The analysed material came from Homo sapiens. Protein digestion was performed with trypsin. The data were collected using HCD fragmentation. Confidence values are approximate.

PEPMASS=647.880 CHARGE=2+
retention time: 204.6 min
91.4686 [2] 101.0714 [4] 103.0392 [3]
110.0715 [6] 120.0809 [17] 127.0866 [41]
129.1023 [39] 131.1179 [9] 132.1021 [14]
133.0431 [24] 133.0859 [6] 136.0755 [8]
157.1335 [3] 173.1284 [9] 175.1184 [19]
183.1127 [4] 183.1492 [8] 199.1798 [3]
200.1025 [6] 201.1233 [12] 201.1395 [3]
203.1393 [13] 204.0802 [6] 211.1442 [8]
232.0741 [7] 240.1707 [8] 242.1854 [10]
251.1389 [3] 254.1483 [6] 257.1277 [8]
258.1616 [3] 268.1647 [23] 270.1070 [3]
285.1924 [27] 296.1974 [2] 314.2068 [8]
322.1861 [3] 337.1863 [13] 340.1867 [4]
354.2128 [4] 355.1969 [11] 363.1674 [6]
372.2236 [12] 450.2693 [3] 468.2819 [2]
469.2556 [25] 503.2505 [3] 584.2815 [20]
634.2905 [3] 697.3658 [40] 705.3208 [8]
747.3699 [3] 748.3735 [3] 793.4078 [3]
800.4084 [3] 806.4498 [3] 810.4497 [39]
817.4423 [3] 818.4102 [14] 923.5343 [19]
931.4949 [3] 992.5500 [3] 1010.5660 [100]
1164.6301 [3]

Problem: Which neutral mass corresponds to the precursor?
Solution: Mass (neutral) 1293.745 Da, computed as (m/z − 1.00728) × 2.

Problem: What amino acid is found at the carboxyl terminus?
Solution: Arginine, symbol R.

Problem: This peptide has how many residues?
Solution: 10 residues long.

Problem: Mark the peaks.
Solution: y1 at 175.1184, y2 at 322.1861, y3 at 469.2556, y4 at 584.2815, y5 at 697.3658, y6 at 810.4497, y7 at 923.5343, y8 at 1010.5660, b2 at 285.1924, b3 at 372.2236, y8-H2O at 992.5500, b2-NH3 at 268.1647, b3-H2O at 354.2128, b3-NH3 at 355.1969, b4-NH3 at 468.2819, a1 at 129.1023, int. SL-CO at 173.1284, int. SL-H2O at 183.1127, int. SL at 201.1233, int. SLL-H2O at 296.1974, int. SLL at 314.2068, F immonium at 120.0809

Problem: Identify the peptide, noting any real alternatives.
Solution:
1. (carb)-LKSLLIDFFR (prob. 0.99)

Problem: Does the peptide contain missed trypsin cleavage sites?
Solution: 1: after K2.